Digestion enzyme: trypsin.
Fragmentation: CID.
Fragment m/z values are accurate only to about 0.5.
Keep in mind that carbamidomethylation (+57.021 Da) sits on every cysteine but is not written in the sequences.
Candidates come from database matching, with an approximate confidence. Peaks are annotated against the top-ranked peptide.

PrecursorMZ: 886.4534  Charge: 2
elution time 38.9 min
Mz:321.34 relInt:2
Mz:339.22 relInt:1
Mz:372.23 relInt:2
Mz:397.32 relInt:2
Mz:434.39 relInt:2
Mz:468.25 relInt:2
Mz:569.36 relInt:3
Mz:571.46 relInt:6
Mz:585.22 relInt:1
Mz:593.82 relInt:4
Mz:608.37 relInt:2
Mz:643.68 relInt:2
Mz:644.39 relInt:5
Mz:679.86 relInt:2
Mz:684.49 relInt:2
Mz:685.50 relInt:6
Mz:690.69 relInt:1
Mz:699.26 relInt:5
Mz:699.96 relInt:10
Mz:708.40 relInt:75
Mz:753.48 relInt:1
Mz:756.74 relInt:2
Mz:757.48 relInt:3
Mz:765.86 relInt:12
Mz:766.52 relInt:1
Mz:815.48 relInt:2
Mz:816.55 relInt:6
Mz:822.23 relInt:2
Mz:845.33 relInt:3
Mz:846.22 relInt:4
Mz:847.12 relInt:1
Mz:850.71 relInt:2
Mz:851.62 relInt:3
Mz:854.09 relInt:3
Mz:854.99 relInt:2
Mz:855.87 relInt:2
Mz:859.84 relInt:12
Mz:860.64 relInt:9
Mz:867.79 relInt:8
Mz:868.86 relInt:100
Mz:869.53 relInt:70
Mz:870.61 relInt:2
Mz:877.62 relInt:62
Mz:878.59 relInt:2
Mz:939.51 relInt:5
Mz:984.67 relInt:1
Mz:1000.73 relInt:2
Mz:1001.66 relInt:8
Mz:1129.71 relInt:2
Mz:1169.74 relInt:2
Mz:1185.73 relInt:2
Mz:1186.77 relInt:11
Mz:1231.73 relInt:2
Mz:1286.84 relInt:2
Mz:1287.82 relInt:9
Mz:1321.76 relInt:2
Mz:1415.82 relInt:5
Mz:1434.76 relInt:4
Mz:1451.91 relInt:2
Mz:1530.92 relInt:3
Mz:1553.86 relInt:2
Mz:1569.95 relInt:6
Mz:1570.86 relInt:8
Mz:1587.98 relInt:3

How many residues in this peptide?
A total of 16 residues.

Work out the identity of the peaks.
321.34 [y2+]; 339.22 [b3-H2O+]; 434.39 [y3+]; 468.25 [b5-NH3+]; 569.36 [b6-NH3+]; 571.46 [y4+]; 593.82 [y10++]; 644.39 [y11++]; 685.50 [y5+]; 708.40 [y13++]; 753.48 [b8-H2O+]; 765.86 [y14++]; 816.55 [y6+]; 869.53 [y7-H2O+]; 877.62 [precursor-H2O++]; 939.51 [b10-NH3+]; 1001.66 [y8+]; 1169.74 [y10-NH3+]; 1186.77 [y10+]; 1287.82 [y11+]; 1321.76 [b13-NH3+]; 1415.82 [y13+]; 1434.76 [b14-NH3+]; 1530.92 [y14+]; 1569.95 [b15-H2O+]; 1570.86 [b15-NH3+]; 1587.98 [b15+]

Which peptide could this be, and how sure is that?
* QIDGATGQNAMNHIK(+8.01)R(+10.01) (confidence 0.99)